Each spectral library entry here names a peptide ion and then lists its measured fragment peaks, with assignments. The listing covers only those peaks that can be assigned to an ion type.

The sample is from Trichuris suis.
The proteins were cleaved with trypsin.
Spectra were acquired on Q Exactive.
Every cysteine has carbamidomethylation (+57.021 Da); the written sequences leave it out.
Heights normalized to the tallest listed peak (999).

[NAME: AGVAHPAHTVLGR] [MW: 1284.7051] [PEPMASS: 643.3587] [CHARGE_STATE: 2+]
M/Z & intensity & annotation \\
110.072 & 834 & H immonium \\
175.119 & 173 & y1 \\
183.113 & 36 & TV-H2O internal \\
201.123 & 38 & TV internal \\
228.134 & 105 & b3 \\
235.119 & 64 & HP internal \\
333.191 & 31 & y6-NH3++ \\
408.235 & 269 & a5 \\
425.748 & 76 & y8++ \\
436.230 & 216 & b5 \\
485.275 & 81 & y9-H2O++ \\
494.279 & 57 & y9++ \\
545.343 & 41 & y5 \\
682.398 & 75 & y6 \\
753.439 & 78 & y7 \\
833.467 & 35 & y8-NH3 \\
850.490 & 999 & y8 \\
987.548 & 95 & y9 \\
1058.583 & 32 & y10 \\
Estimated confidence: high

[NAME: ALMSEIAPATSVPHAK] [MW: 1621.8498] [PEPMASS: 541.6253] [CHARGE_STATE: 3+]
M/Z & intensity & annotation \\
129.102 & 596 & y1-H2O \\
130.087 & 101 & y1-NH3 \\
141.102 & 138 & AP-CO internal \\
147.113 & 161 & y1 \\
157.134 & 943 & a2 \\
169.098 & 181 & AP internal \\
169.134 & 66 & VP-CO internal \\
185.129 & 609 & b2 \\
189.087 & 84 & TS internal \\
197.129 & 90 & VP internal \\
201.069 & 65 & MS-H2O internal \\
201.124 & 69 & y2-NH3 \\
217.082 & 304 & SE internal \\
219.080 & 93 & MS internal \\
235.120 & 294 & PH internal \\
240.135 & 69 & APA internal \\
270.145 & 74 & PAT internal \\
306.156 & 68 & PHA internal \\
330.112 & 201 & MSE-H2O internal \\
330.165 & 285 & SEI internal \\
348.122 & 171 & MSE internal \\
355.204 & 108 & y3 \\
401.203 & 106 & SEIA internal \\
405.223 & 129 & VPHA internal \\
434.255 & 89 & y4-H2O \\
445.249 & 160 & y9-H2O++ \\
452.262 & 999 & y4 \\
454.255 & 212 & y9++ \\
532.243 & 87 & b5 \\
621.336 & 99 & y6-NH3 \\
638.364 & 174 & y6 \\
739.415 & 228 & y7 \\
810.449 & 168 & y8 \\
889.497 & 96 & y9-H2O \\
907.499 & 668 & y9 \\
978.538 & 172 & y10 \\
Estimated confidence: high

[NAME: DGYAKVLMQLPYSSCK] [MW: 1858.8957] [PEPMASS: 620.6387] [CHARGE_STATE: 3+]
M/Z & intensity & annotation \\
129.102 & 141 & y1-H2O \\
133.043 & 45 & C(cam) immonium \\
136.076 & 371 & Y immonium \\
145.061 & 43 & a2 \\
147.113 & 66 & y1 \\
233.129 & 147 & PY-CO internal \\
260.106 & 50 & MQ internal \\
261.123 & 90 & PY internal \\
289.132 & 39 & y2-H2O \\
307.143 & 190 & y2 \\
336.119 & 98 & b3 \\
344.197 & 46 & VLM internal \\
348.157 & 48 & PYS internal \\
371.166 & 251 & y6++ \\
394.176 & 152 & y3 \\
407.157 & 61 & b4 \\
481.208 & 325 & y4 \\
535.251 & 44 & b5 \\
616.309 & 46 & b6-H2O \\
634.320 & 133 & b6 \\
644.271 & 269 & y5 \\
723.310 & 68 & y6-H2O \\
741.323 & 999 & y6 \\
747.405 & 313 & b7 \\
854.403 & 94 & y7 \\
878.437 & 159 & b8 \\
989.476 & 63 & b9-NH3 \\
1006.498 & 99 & b9 \\
Estimated confidence: high

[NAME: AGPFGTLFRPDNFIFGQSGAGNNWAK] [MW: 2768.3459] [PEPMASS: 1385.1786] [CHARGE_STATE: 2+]
M/Z & intensity & annotation \\
218.150 & 135 & y2 \\
375.207 & 229 & NFI internal \\
404.231 & 322 & y3 \\
513.243 & 117 & b6-H2O \\
518.276 & 249 & y4 \\
615.283 & 116 & y5-NH3 \\
626.325 & 103 & b7-H2O \\
632.315 & 131 & y5 \\
672.307 & 102 & y6-NH3 \\
689.338 & 395 & y6 \\
760.376 & 142 & y7 \\
800.364 & 99 & y8-NH3 \\
817.398 & 310 & y8 \\
887.395 & 141 & y9-NH3 \\
904.430 & 397 & y9 \\
947.513 & 575 & b9 \\
1015.452 & 104 & y10-NH3 \\
1072.484 & 122 & y11-NH3 \\
1089.505 & 428 & y11 \\
1159.590 & 999 & b11 \\
1219.546 & 107 & y12-NH3 \\
1236.579 & 360 & y12 \\
1273.642 & 158 & b12 \\
1349.663 & 148 & y13 \\
1376.171 & 171 & precursor-H2O++ \\
1376.663 & 572 & precursor-NH3++ \\
1392.709 & 133 & a13 \\
1420.708 & 211 & b13 \\
1505.792 & 345 & a14 \\
1533.787 & 632 & b14 \\
1593.740 & 92 & y15-NH3 \\
1610.779 & 323 & y15 \\
1652.853 & 262 & a15 \\
1680.855 & 499 & b15 \\
1822.872 & 179 & y17 \\
1837.955 & 189 & a17 \\
1865.952 & 434 & b17 \\
1952.971 & 145 & b18 \\
2009.987 & 151 & b19 \\
2081.047 & 214 & b20 \\
2138.070 & 128 & b21 \\
2366.113 & 113 & b23 \\
Estimated confidence: high